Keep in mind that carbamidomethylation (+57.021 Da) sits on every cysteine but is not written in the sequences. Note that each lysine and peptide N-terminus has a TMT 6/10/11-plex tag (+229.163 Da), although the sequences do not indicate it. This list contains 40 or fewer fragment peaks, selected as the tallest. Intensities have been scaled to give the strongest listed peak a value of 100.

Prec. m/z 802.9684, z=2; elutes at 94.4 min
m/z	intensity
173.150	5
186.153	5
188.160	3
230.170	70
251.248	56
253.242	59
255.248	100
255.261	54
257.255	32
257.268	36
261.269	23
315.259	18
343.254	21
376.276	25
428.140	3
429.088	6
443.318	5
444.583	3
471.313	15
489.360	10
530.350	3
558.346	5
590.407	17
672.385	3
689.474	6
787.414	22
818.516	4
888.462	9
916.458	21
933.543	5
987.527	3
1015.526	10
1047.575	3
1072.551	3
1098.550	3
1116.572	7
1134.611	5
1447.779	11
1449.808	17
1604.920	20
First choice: LQSNDEVTIK
Match probability: 99%
Molecular formula: C64[13C]8H123N15[15N]2O23 | Precursor error: +2.2 ppm | Intensity explained: 42% | Backbone bonds with an ion: 9 of 9 | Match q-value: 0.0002 | Neutral mass: 1603.922 Da
Peak annotations:
intact tag: 230.17
a(1): 315.26
b(1): 343.25
y(1): 376.28
a(2): 443.32
b(2): 471.31
y(2): 489.36
a(3): 530.35
b(3): 558.35
y(3): 590.41
b(4): 672.39
y(4): 689.47
b(5): 787.41
y(5): 818.52
a(6): 888.46
b(6): 916.46
y(6): 933.54
a(7): 987.53
b(7): 1015.53
b(8): 1116.57
y(8): 1134.61
p: 1604.92

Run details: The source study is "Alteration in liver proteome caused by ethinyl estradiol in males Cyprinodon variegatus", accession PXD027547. Source organism: Cyprinodon variegatus. Sample conditions: run type: fraction series; material: liver; sex: male; TMT mix: 5 ethinyl estradiol 100 ng/L pools and 5 solvent control (DMSO) pools; time: 7 days exposure. Digestion of the proteins employed trypsin. The instrument was LTQ Orbitrap Elite.